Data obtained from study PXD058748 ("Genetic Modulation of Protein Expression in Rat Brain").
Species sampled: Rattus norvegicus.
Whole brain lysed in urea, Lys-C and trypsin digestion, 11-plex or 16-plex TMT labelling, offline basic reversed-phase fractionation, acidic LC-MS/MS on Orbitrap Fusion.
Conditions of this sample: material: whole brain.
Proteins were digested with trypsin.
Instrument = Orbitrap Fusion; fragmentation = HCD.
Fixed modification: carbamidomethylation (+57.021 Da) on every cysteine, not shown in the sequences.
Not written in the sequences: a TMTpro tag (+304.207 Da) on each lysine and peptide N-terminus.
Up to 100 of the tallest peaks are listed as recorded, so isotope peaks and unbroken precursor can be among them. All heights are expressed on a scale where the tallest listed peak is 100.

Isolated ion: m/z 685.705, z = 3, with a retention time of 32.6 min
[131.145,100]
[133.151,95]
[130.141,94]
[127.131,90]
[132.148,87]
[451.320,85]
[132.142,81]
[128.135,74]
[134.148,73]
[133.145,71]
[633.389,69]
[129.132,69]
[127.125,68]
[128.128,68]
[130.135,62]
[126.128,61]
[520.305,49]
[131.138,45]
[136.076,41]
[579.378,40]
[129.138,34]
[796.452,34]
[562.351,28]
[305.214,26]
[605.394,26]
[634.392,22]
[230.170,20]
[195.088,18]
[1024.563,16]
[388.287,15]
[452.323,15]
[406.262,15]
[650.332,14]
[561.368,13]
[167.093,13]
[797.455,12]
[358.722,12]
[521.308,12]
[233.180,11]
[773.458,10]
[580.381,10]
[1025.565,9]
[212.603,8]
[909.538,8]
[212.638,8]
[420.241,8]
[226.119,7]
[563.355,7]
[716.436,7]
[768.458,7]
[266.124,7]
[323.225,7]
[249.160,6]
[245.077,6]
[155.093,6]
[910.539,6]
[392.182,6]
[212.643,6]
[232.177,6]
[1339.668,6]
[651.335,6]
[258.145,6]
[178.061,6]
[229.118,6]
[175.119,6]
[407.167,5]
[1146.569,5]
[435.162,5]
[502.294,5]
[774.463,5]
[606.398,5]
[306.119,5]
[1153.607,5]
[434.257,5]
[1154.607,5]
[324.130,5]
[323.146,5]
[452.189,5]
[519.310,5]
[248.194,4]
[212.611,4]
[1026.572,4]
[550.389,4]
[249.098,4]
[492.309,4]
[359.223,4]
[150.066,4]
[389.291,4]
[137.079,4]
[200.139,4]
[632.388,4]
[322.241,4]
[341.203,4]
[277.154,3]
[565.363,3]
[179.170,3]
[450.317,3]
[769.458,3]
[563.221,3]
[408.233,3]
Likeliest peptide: TNIYLDEEGHQK (99%)
Modifications: only the fixed ones; Formula: C78[13C]14H145N19[15N]4O29; Explained intensity: 90%; Cleavages seen: 11 of 11
Peak identities:
- 126.128: tag reporter
- 127.125: tag reporter
- 127.131: tag reporter
- 128.128: tag reporter
- 128.135: tag reporter
- 129.132: tag reporter
- 129.138: tag reporter
- 130.135: tag reporter
- 130.141: tag reporter
- 131.138: tag reporter
- 131.145: tag reporter
- 132.142: tag reporter
- 132.148: tag reporter
- 133.145: tag reporter
- 133.151: tag reporter
- 134.148: tag reporter
- 136.076: Imm-Y
- 137.079: Imm-Y isotope
- 167.093: int. GH-CO
- 195.088: int. GH
- 229.118: int. LD
- 245.077: int. DE
- 249.160: int. IY-CO
- 266.124: int. HQ
- 277.154: int. IY
- 305.214: cleaved tag
- 306.119: int. EGH-H2O
- 323.146: int. GHQ
- 324.130: int. EGH
- 358.722: y3++
- 359.223: y3++ isotope
- 392.182: int. YLD
- 406.262: b1
- 451.320: y1
- 452.189: int. EGHQ
- 452.323: y1 isotope
- 492.309: a2
- 502.294: b2-H2O
- 520.305: b2
- 521.308: b2 isotope
- 561.368: y2-H2O
- 562.351: y2-NH3
- 563.355: y2-NH3 isotope
- 579.378: y2
- 580.381: y2 isotope
- 605.394: a3
- 606.398: a3 isotope
- 633.389: b3
- 634.392: b3 isotope
- 716.436: y3
- 768.458: a4
- 769.458: a4 isotope
- 773.458: y4
- 774.463: y4 isotope
- 796.452: b4
- 797.455: b4 isotope
- 909.538: b5
- 910.539: b5 isotope
- 1024.563: b6
- 1025.565: b6 isotope
- 1026.572: b6 2nd isotope
- 1146.569: y7
- 1153.607: b7
- 1154.607: b7 isotope
- 1339.668: b9